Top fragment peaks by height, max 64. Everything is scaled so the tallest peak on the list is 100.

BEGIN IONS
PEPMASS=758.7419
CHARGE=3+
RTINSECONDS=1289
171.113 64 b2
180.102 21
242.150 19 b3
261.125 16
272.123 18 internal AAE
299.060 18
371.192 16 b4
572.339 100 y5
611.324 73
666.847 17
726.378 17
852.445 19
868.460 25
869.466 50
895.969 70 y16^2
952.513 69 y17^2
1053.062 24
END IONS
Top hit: VAAELGVEHRPVIESDPEKAK
Estimated probability: 90%
Modified residues: none
Elemental formula: C99H164N28O33
Calculated mass: 2273.2016 Da
Precursor mass error: +1.0 ppm
From protein: Response regulator PleD (pleD, B8GZM2)
Taxon: Caulobacter vibrioides

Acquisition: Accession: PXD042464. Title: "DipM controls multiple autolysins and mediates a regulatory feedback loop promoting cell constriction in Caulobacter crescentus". The analysed material came from Caulobacter vibrioides. Recorded for this sample: strain: NA1000 derivative; material: cells; extract: anti-FLAG co-immunoprecipitation after formaldehyde crosslinking. Proteolytic enzyme: trypsin. Peptides were fragmented with HCD and the spectra were recorded on Q Exactive Plus.